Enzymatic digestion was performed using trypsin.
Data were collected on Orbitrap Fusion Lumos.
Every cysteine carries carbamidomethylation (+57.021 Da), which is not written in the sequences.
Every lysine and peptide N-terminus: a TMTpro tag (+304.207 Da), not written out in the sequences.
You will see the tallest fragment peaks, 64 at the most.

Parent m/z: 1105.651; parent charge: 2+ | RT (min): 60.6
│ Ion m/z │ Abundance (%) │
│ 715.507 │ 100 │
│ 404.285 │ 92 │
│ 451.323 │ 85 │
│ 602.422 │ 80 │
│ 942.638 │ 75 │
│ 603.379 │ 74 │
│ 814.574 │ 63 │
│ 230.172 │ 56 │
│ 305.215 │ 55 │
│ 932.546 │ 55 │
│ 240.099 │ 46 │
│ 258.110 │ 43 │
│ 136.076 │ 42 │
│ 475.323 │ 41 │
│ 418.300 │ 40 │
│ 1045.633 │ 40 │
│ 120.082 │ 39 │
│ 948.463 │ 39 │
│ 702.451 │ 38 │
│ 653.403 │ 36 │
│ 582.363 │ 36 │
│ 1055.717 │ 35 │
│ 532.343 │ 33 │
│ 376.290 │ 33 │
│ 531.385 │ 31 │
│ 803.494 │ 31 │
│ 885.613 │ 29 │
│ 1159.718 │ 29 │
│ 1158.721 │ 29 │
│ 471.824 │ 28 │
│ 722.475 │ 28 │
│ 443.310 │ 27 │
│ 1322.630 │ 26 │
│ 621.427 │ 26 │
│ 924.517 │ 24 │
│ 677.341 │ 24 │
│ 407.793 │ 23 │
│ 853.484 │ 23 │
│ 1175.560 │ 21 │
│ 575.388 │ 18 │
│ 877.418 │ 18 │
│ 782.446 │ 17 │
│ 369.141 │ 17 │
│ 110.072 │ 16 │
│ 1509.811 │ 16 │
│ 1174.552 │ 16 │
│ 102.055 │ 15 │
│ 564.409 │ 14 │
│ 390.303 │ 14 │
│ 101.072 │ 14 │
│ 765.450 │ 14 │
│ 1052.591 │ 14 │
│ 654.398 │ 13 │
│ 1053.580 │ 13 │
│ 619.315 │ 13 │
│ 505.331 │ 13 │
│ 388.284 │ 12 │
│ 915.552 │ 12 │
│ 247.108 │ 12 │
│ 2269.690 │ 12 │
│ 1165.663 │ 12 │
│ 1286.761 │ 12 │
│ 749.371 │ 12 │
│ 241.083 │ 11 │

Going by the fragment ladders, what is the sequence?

A precursor at m/z 1105.651 with charge 2+ means a neutral mass of 2209.287 Da.

y ladder, read from the C-terminal end, beginning with water plus a proton (19.018):
y1 451.323: +432.305 = K(+304.21)
y2 582.363: +131.040 = M
y3 653.403: +71.040 = A
y4 782.446: +129.043 = E
y5 853.484: +71.038 = A
y6 924.517: +71.033 = A
y7 1052.591: +128.074 = Q
y8 1165.663: +113.072 = L/I
MH+ - last y ion: 1044.63 = a gap of unknown composition

b series read N-terminus first; origin at a proton (1.007):
b1 404.285: +403.278 = V with the terminal +304.21
b2 475.323: +71.038 = A
b3 532.343: +57.020 = G
b4 603.379: +71.036 = A
b5 702.451: +99.072 = V
b6 803.494: +101.043 = T
b7 932.546: +129.052 = E
b8 1045.633: +113.087 = L/I
b9 1158.721: +113.088 = L/I
b10 1286.761: +128.040 = Q

The spectrum matches VAGAVTELIQAAEAMK, whose calculated mass is 2209.264 Da. These steps cannot tell L from I.

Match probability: 90%
Peak annotations: b1 404.285, y1 451.323, b4 603.379, whole tag 305.215, b7 932.546, b2 475.323, b8 1045.633, b5 702.451, y3 653.403, y2 582.363, b3 532.343, a1 376.290, b6 803.494, b9 isotope 1159.718, b9 1158.721, y6 924.517, y5 853.484, a4 575.388, y4 782.446, immonium E 102.055, immonium Q 101.072, y7 1052.591, y8 1165.663, b10 1286.761